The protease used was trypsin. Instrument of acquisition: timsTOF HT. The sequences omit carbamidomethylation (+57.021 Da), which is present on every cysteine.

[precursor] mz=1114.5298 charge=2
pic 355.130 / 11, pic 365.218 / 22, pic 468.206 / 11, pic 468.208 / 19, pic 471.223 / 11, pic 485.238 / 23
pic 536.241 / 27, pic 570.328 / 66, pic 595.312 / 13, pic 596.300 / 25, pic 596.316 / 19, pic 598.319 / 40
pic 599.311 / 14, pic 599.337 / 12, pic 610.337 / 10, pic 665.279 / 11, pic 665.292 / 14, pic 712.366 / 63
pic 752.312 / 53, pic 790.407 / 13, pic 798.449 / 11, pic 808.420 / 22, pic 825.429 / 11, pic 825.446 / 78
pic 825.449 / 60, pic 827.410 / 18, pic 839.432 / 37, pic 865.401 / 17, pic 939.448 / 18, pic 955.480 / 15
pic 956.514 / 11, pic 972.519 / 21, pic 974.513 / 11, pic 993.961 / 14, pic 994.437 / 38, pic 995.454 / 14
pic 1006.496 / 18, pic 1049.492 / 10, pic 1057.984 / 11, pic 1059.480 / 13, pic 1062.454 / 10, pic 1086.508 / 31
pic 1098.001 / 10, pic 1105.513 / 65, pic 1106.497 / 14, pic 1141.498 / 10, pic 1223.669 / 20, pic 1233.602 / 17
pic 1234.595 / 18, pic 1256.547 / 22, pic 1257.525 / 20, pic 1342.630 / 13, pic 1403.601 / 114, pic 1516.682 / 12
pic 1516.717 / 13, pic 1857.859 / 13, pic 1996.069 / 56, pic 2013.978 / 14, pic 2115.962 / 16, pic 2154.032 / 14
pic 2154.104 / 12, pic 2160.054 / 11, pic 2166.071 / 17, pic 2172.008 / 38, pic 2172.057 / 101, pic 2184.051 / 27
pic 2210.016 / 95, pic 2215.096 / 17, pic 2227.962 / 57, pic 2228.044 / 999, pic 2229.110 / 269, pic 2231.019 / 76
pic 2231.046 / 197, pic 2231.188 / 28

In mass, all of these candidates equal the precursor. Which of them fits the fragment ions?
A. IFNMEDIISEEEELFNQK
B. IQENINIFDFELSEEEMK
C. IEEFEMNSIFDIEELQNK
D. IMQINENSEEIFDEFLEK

It's B: IQENINIFDFELSEEEMK.

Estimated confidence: very strong, 99%
Fragment matches: 468.208 = b4-NH3 | 471.223 = internal-ENIN | 485.238 = b4 | 536.241 = y4 | 570.328 = a5 | 598.319 = b5 | 665.279 = y5 | 712.366 = b6 | 752.312 = y6 | 808.420 = b7-NH3 | 825.446 = b7 | 865.401 = y7 | 955.480 = b8-NH3 | 972.519 = b8 | 993.961 = y16++ | 994.437 = y8 | 1057.984 = y17++ | 1105.513 = p-H2O++ | 1141.498 = y9 | 1234.595 = b10 | 1256.547 = y10 | 1403.601 = y11 | 1516.682 = y12 | 1857.859 = y15 | 2228.044 = p